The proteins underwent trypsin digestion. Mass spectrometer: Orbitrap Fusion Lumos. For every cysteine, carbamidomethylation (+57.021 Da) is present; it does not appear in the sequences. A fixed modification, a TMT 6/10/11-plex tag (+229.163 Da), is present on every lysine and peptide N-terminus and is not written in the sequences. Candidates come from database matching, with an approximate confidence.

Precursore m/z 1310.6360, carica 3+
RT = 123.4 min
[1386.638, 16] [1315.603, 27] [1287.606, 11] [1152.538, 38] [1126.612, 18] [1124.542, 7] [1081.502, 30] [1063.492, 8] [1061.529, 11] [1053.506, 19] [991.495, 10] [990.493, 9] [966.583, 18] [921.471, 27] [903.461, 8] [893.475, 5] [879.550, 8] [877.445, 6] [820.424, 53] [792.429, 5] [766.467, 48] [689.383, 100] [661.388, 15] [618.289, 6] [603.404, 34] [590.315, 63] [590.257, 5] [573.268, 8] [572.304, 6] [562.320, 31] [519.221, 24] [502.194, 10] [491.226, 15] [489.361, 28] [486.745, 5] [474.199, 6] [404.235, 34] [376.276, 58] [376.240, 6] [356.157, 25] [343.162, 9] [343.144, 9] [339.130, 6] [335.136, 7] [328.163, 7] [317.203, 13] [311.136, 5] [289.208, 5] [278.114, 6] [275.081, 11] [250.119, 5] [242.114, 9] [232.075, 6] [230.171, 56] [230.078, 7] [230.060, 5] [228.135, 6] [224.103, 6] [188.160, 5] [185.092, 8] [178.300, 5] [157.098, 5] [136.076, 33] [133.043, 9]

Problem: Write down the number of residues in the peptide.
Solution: Number of residues: 31.

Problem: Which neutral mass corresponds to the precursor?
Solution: It comes to 3928.886 Da, via (m/z − 1.00728) × 3.

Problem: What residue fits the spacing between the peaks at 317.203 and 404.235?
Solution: Here the gap is 87.032, a match for serine (S) with its residue mass of 87.032.

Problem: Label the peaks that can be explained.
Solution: {"376.28": "y1", "489.36": "y2", "603.40": "y3", "766.47": "y4", "879.55": "y5", "966.58": "y6", "1126.61": "y7", "317.20": "b1", "404.24": "b2", "590.32": "b3", "689.38": "b4", "820.42": "b5", "921.47": "b6", "1081.50": "b7", "1152.54": "b8", "1315.60": "b9", "1386.64": "b10", "572.30": "b3-H2O", "903.46": "b6-H2O", "1063.49": "b7-H2O", "289.21": "a1", "376.24": "a2", "562.32": "a3", "661.39": "a4", "792.43": "a5", "893.48": "a6", "1053.51": "a7", "1124.54": "a8", "1287.61": "a9", "157.10": "internal PS-CO", "185.09": "internal PS", "224.10": "internal PSG-H2O", "228.14": "internal NI", "230.08": "internal DN", "232.08": "internal CA", "242.11": "internal PSG", "250.12": "internal NY-CO", "275.08": "internal CGG", "278.11": "internal NY", "335.14": "internal GNY", "343.16": "internal LDN", "356.16": "internal PSGN", "519.22": "internal PSGNY", "618.29": "internal PSGNYV", "133.04": "immonium C(cam)", "136.08": "immonium Y", "230.17": "whole tag"}

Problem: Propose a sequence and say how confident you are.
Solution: SSWVMTCAYAPSGNYVACGGLDNICSIYNLK (prob. 0.99)

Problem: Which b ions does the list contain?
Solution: b1, b2, b3, b4, b5, b6, b7, b8, b9 and b10.

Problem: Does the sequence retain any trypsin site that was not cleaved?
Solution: Missed cleavages: none.

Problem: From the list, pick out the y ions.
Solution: y1, y2, y3, y4, y5, y6 and y7.